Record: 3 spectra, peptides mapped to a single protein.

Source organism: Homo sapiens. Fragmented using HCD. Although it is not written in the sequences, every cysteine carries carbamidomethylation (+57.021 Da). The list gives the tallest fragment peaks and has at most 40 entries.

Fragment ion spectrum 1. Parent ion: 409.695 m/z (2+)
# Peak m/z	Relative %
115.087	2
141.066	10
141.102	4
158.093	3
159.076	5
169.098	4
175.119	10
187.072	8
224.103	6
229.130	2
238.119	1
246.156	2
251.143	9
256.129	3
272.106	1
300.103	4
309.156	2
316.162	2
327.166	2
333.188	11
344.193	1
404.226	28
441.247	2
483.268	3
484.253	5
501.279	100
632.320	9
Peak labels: 141.10 = PA-CO internal | 158.09 = y(1)-NH3 | 159.08 = a(2) | 169.10 = PA internal | 175.12 = y(1) | 187.07 = b(2) | 229.13 = y(2)-NH3 | 238.12 = PAS-H2O internal | 246.16 = y(2) | 251.14 = y(5)(2+) | 256.13 = PAS internal | 300.10 = b(3)-H2O | 316.16 = y(3)-NH3 | 327.17 = PASA internal | 333.19 = y(3) | 404.23 = y(4) | 483.27 = y(5)-H2O | 484.25 = y(5)-NH3 | 501.28 = y(5) | 632.32 = y(6)
Suggested sequence: ADMPASAR
Reliability: near certain
Runners-up: none

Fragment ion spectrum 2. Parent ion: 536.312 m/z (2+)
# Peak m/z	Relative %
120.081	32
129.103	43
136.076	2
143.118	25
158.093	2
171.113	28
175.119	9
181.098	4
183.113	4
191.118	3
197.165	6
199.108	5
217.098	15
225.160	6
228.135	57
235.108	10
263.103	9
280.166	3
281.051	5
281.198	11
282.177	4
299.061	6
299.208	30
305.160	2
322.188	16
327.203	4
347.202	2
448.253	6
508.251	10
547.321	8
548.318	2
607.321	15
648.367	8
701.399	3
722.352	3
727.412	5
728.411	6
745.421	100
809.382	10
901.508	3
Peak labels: 143.12 = a(2) | 158.09 = y(1)-NH3 | 171.11 = b(2) | 175.12 = y(1) | 181.10 = PT-H2O internal | 199.11 = PT internal | 228.14 = b(3) | 299.21 = a(4) | 327.20 = b(4) | 347.20 = y(3) | 448.25 = y(4) | 547.32 = y(5) | 648.37 = y(6) | 727.41 = y(7)-H2O | 745.42 = y(7) | 901.51 = y(9)
Suggested sequence: GLGVPTVTATR
Reliability: near certain
Runners-up: none

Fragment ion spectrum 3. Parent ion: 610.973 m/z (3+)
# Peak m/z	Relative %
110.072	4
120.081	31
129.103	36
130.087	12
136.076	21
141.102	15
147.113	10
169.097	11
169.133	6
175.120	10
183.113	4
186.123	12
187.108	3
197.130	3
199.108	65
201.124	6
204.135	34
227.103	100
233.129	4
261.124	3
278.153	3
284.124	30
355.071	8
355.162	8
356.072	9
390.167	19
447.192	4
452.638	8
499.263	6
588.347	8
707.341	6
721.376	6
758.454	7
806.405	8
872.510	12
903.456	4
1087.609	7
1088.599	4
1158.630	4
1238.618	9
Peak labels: 129.10 = y(1)-H2O | 130.09 = y(1)-NH3 | 136.08 = Y immonium | 141.10 = PA-CO internal | 147.11 = y(1) | 169.10 = PA internal | 186.12 = y(2)-H2O | 187.11 = y(2)-NH3 | 199.11 = a(2) | 204.14 = y(2) | 227.10 = b(2) | 233.13 = YP-CO internal | 261.12 = YP internal | 284.12 = PAD internal | 355.16 = PADA internal | 390.17 = b(3) | 588.35 = y(5) | 721.38 = y(14)(2+) | 758.45 = y(7) | 1158.63 = y(11)
Suggested sequence: PEYPADASQNGIRLDGK
Reliability: near certain
Runners-up: none

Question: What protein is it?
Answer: Intestinal-type alkaline phosphatase (ALPI, P09923).

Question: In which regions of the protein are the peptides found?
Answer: GLGVPTVTATR (62-72), ADMPASAR (191-198), PEYPADASQNGIRLDGK (234-250).

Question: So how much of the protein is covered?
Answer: Coverage = 36/528 residues = 7%.